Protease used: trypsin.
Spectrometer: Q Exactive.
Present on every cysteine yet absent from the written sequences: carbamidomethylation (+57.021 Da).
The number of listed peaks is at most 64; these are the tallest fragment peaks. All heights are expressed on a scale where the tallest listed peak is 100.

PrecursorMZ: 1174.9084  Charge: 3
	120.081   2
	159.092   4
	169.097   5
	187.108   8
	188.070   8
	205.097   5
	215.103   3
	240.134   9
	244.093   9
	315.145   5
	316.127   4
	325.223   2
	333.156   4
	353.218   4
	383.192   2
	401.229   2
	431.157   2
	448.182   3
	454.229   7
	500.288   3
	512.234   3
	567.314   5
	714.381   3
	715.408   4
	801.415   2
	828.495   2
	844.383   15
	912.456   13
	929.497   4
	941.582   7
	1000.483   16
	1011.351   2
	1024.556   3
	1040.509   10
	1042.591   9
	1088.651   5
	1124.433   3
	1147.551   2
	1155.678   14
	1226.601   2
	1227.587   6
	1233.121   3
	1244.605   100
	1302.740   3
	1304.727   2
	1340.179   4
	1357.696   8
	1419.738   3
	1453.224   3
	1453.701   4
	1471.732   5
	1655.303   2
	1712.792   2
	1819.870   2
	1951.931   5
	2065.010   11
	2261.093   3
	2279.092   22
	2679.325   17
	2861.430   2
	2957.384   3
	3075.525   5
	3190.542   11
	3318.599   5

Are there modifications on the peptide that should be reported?
Negative.

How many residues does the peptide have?
31 amino acid residues.

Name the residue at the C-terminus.
That is tryptophan (W).

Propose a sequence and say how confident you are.
#1 DVPAALFSKLLFTDDSDSENLPFRPEGLDQW, almost certain

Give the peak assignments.
120.081 [imm(F)]; 159.092 [imm(W)]; 169.097 [internal PA]; 187.108 [a2]; 205.097 [y1]; 215.103 [b2]; 240.134 [internal PAA]; 244.093 [internal EN]; 315.145 [y2-H2O]; 316.127 [y2-NH3]; 333.156 [y2]; 353.218 [internal PAAL]; 383.192 [b4]; 401.229 [internal PFR]; 431.157 [y3-NH3]; 448.182 [y3]; 454.229 [b5]; 500.288 [internal PAALF]; 512.234 [internal PEGLD]; 567.314 [b6]; 714.381 [b7]; 801.415 [b8]; 844.383 [y7]; 1000.483 [y8]; 1042.591 [b10]; 1147.551 [y9]; 1155.678 [b11]; 1226.601 [y10-H2O]; 1227.587 [y10-NH3]; 1244.605 [y10]; 1302.740 [b12]; 1340.179 [b24++]; 1357.696 [y11]; 1453.224 [b26++]; 1471.732 [y12]; 2261.093 [b21-H2O]; 2279.092 [b21]; 2679.325 [b24]; 3075.525 [b28]; 3190.542 [b29]; 3318.599 [b30]

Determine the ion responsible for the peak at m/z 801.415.
The m/z 801.415 peak is b8, meaning the first 8 residues (DVPAALFS), charge 1+.

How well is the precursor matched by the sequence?
Referenced to the computed m/z of 1174.9070, the error is +1.2 ppm.

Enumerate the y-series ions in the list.
y1, y2, y3, y7, y8, y9, y10, y11 and y12.